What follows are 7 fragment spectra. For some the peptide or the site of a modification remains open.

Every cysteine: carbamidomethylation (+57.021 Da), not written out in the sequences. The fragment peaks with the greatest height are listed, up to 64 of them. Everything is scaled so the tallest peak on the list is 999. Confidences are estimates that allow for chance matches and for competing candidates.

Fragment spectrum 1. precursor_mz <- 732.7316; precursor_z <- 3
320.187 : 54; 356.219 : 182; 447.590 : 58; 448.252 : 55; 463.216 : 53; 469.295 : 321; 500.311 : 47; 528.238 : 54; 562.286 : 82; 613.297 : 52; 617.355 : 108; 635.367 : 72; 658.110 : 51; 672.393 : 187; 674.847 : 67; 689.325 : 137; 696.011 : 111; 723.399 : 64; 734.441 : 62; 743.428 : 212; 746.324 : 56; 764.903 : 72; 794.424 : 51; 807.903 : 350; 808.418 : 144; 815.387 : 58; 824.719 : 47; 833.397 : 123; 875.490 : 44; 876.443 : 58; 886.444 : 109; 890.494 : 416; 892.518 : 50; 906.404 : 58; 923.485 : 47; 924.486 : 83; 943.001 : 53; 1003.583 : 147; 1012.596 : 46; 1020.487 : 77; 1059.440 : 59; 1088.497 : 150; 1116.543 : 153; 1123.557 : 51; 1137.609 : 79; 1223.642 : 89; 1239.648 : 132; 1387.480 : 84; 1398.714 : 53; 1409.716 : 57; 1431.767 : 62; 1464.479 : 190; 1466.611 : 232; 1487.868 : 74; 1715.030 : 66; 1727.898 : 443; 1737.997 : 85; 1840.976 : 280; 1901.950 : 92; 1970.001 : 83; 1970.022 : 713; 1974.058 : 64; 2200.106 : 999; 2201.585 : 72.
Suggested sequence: no peptide assigned

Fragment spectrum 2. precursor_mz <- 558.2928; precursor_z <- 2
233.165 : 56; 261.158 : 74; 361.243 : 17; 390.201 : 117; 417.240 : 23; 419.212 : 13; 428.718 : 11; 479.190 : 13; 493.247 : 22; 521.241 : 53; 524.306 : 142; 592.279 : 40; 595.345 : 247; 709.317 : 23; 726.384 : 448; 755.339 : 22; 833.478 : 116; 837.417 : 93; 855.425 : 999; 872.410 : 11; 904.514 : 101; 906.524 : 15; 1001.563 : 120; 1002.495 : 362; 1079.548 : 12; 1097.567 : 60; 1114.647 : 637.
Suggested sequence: LFEMAYK[hydroxyisobutyryl]K
Chance of being right: 90%
Identified fragments:
| m/z | ion |
|---|---|
| 233.165 | a2+ |
| 261.158 | b2+ |
| 361.243 | y2+ |
| 390.201 | b3+ |
| 419.212 | y6-H2O++ |
| 493.247 | a4+ |
| 521.241 | b4+ |
| 524.306 | y3+ |
| 592.279 | b5+ |
| 595.345 | y4+ |
| 726.384 | y5+ |
| 755.339 | b6+ |
| 837.417 | y6-H2O+ |
| 855.425 | y6+ |
| 1002.495 | y7+ |

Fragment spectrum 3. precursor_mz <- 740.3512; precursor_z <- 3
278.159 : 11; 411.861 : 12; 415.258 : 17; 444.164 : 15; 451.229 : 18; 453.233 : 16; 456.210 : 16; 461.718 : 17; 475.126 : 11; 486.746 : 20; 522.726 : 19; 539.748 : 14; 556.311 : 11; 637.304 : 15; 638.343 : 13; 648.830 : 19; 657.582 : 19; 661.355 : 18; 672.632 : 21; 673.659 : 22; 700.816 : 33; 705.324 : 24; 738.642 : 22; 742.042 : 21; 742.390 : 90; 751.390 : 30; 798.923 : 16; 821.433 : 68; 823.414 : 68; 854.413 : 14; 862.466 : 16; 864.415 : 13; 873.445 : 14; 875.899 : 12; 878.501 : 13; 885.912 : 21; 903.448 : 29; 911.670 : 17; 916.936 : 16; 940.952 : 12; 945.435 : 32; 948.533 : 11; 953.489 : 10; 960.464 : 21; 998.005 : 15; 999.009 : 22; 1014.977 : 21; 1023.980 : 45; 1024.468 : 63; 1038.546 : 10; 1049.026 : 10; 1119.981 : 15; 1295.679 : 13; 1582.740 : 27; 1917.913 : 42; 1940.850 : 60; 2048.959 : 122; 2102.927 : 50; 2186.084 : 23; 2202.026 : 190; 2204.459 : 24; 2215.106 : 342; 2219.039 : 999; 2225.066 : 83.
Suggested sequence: ATEDGTPHDPYK[hydroxyisobutyryl]ALWFER
Chance of being right: 40%
Not ruled out: none of these (confidence 60%)
Identified fragments:
| m/z | ion |
|---|---|
| 451.229 | y3+ |
| 637.304 | y4+ |
| 821.433 | y6+ |
| 873.445 | y13++ |
| 875.899 | b15-H2O++ |
| 1014.977 | y16-H2O++ |
| 1023.980 | y16++ |
| 1295.679 | y9+ |
| 1582.740 | b14+ |
| 1917.913 | y15+ |
| 2219.039 | precursor+ |

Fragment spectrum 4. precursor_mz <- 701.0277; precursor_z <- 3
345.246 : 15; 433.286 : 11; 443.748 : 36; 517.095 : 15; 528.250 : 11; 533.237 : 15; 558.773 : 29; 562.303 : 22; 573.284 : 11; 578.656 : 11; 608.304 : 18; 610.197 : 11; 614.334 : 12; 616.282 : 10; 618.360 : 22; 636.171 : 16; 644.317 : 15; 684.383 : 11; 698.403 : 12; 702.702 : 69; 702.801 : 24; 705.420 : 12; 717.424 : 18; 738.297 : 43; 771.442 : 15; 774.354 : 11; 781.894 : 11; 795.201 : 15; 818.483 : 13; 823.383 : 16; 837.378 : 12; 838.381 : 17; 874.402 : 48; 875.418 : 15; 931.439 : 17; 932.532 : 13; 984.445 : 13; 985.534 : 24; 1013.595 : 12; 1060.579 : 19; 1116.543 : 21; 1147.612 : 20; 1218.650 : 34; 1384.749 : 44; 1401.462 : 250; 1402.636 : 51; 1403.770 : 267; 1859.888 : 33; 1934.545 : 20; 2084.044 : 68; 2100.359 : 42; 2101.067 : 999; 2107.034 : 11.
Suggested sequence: LKK[hydroxyisobutyryl]EWDVLETECHSLK
Chance of being right: 30%
Not ruled out: LK[hydroxyisobutyryl]KEWDVLETECHSLK (confidence 10%); none of these (confidence 60%)
These differ only in where the modification sits.
Identified fragments for the leading candidate:
| m/z | ion |
|---|---|
| 558.773 | y9++ |
| 608.304 | y10++ |
| 614.334 | b9++ |
| 644.317 | y5+ |
| 771.442 | b5+ |
| 823.383 | y13++ |
| 874.402 | y7+ |
| 985.534 | b7+ |
| 1116.543 | y9+ |
| 1859.888 | y14+ |
| 2101.067 | precursor+ |

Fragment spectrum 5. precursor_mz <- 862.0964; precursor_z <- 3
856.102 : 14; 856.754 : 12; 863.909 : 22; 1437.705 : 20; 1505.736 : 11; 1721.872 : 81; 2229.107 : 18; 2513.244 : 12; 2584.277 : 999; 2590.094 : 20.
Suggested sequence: AHFQHLMK[hydroxyisobutyryl]SLENEDKEETLAK
Chance of being right: 30%
Not ruled out: none of these (confidence 70%)
Identified fragments:
| m/z | ion |
|---|---|
| 856.102 | precursor-H2O+++ |
| 1505.736 | y13+ |
| 2229.107 | y18+ |
| 2513.244 | y20+ |
| 2584.277 | precursor+ |

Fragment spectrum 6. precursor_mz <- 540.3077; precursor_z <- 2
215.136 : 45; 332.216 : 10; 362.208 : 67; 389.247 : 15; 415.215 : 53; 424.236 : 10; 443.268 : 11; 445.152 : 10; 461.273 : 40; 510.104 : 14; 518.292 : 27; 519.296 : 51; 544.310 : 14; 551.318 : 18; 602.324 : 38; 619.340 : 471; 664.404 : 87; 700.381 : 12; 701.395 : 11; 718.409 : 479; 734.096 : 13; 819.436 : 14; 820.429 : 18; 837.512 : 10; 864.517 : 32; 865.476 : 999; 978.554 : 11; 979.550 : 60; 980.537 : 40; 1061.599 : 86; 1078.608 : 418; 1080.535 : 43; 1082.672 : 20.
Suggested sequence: TLFVTEK[hydroxyisobutyryl]R
Chance of being right: 90%
Identified fragments:
| m/z | ion |
|---|---|
| 215.136 | b2+ |
| 362.208 | b3+ |
| 389.247 | y2+ |
| 424.236 | y6-H2O++ |
| 443.268 | b4-H2O+ |
| 461.273 | b4+ |
| 518.292 | y3+ |
| 544.310 | b5-H2O+ |
| 602.324 | y4-NH3+ |
| 619.340 | y4+ |
| 701.395 | y5-NH3+ |
| 718.409 | y5+ |
| 865.476 | y6+ |
| 978.554 | y7+ |

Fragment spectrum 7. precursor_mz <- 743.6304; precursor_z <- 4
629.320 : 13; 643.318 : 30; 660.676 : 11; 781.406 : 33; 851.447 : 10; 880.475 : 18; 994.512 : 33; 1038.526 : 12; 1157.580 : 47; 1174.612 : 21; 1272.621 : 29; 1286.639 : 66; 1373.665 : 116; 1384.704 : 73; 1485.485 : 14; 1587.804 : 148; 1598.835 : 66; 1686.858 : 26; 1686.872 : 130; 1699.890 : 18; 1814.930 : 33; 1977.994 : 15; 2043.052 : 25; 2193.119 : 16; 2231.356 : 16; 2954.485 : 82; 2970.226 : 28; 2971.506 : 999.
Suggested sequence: LKEHCIVNYQVK[hydroxyisobutyryl]TFSGQTHGFVHR
Chance of being right: 40%
Not ruled out: none of these (confidence 60%)
Identified fragments:
| m/z | ion |
|---|---|
| 643.318 | b10++ |
| 781.406 | b6+ |
| 880.475 | b7+ |
| 994.512 | b8+ |
| 1038.526 | y9+ |
| 1157.580 | b9+ |
| 1272.621 | y11+ |
| 1373.665 | y12+ |
| 1384.704 | b11+ |
| 1587.804 | y13+ |
| 1598.835 | b12+ |
| 1686.872 | y14+ |
| 1699.890 | b13+ |
| 1814.930 | y15+ |
| 1977.994 | y16+ |
| 2971.506 | precursor+ |

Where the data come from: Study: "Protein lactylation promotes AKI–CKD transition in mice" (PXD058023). Material from Mus musculus was analysed. Proteolysis was carried out with trypsin. MS/MS acquired on timsTOF Pro. Note that fragments of known charge are reported as if singly charged.